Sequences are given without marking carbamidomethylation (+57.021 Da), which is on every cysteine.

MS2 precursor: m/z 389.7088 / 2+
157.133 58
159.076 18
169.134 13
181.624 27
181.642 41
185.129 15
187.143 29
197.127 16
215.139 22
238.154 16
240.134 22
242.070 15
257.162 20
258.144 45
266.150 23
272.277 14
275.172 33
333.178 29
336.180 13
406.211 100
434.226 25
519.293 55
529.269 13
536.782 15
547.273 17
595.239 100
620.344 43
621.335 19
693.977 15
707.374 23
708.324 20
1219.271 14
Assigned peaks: y2+ +QK (275.172) | y3+ +M (406.211) | y4+ +I (519.293) | y5+ +T (620.344) | y6+ +S (707.374) | b2+ +AS (159.076) | y2-H2O+ (257.162) | y2-NH3+ (258.144)
Top candidate: ASTIMQK, probability 0.99
Molecular formula: C32H59N9O11S; Mass error: -3.1 ppm; Explained intensity: 36%; Backbone bonds with an ion: 5 of 6; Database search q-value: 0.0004; Source protein: Thioredoxin reductase 1 (TRR1, P29509); Observed mass: 777.403 Da; Order taken from the database: Q6-K7

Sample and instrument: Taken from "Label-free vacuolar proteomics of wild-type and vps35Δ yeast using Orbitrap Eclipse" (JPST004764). Species: Saccharomyces cerevisiae. Recorded for this sample: strain: BY4741; material: isolated vacuoles; genotype: vps35 deletion; time: stationary phase. Digestion protease: trypsin. Acquisition: HCD on Orbitrap Eclipse.